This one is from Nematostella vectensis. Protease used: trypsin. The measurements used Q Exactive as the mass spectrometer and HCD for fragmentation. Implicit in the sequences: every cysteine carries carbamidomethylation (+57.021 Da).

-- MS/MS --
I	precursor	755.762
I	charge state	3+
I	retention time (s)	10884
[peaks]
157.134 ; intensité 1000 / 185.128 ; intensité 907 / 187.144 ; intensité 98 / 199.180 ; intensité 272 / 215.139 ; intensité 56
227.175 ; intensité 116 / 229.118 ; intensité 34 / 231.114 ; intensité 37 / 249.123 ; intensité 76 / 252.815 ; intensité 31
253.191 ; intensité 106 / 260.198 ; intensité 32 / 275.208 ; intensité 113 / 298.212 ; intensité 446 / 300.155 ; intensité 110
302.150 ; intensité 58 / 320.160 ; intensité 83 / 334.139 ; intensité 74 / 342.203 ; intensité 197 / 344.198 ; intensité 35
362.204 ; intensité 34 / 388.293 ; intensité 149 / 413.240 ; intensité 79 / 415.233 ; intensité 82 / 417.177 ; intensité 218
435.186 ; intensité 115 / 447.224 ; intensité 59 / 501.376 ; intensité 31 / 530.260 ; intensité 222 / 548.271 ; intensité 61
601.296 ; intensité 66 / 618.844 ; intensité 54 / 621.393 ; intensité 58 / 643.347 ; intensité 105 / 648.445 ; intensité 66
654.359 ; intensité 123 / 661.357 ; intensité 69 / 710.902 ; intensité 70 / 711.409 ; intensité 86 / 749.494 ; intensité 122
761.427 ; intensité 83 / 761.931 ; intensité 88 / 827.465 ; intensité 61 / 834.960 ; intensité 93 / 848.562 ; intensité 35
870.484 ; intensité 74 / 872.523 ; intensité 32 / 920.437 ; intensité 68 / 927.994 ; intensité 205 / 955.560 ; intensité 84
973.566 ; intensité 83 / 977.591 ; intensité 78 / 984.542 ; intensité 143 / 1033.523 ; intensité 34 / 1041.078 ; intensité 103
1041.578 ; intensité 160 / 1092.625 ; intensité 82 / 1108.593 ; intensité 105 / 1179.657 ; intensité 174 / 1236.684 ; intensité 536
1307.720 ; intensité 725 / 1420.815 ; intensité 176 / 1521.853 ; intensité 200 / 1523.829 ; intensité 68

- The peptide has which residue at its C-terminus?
  Lysine, i.e. K.

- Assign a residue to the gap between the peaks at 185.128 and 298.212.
  A residue mass of 113.084, that of leucine or isoleucine (L/I), matches the observed gap of 113.084.

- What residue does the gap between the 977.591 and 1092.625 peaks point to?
  For a gap of 115.034, the match is aspartate (D), with residue mass 115.027.

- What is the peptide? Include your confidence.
  AILLDAFTIAGSDEVTFILKK
ID confidence: 0.99

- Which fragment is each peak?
  y2	275.208
y3	388.293
y4	501.376
y5	648.445
y6	749.494
y7	848.562
y8	977.591
y9	1092.625
y10	1179.657
y11	1236.684
y11^2+	618.844
y12	1307.720
y12^2+	654.359
y13	1420.815
y13^2+	710.902
y14	1521.853
y14^2+	761.427
y15^2+	834.960
y16^2+	870.484
y17^2+	927.994
y18^2+	984.542
y19^2+	1041.078
b2	185.128
b3	298.212
b8-18	827.465
a2	157.134
TI-28 internal	187.144
IL-28 internal	199.180
TI internal	215.139
IL internal	227.175
LD internal	229.118
FT-18 internal	231.114
FT internal	249.123
LDA internal	300.155
AFT-18 internal	302.150
AFT internal	320.160
DAF internal	334.139
LLD internal	342.203
FTI-18 internal	344.198
FTI internal	362.204
LLDA internal	413.240
DAFT internal	435.186
LDAF internal	447.224
y13^2+ iso1	711.409
y14^2+ iso1	761.931
y19^2+ iso1	1041.578

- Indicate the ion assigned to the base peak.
  It is a2 at m/z 157.134: the first 2 residues (AI), charge 1+, minus CO.

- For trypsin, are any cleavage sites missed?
  1 (after K20).

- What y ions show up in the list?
  y2, y3, y4, y5, y6, y7, y8, y9, y10, y11, y12, y13, y14, y15, y16, y17, y18 and y19.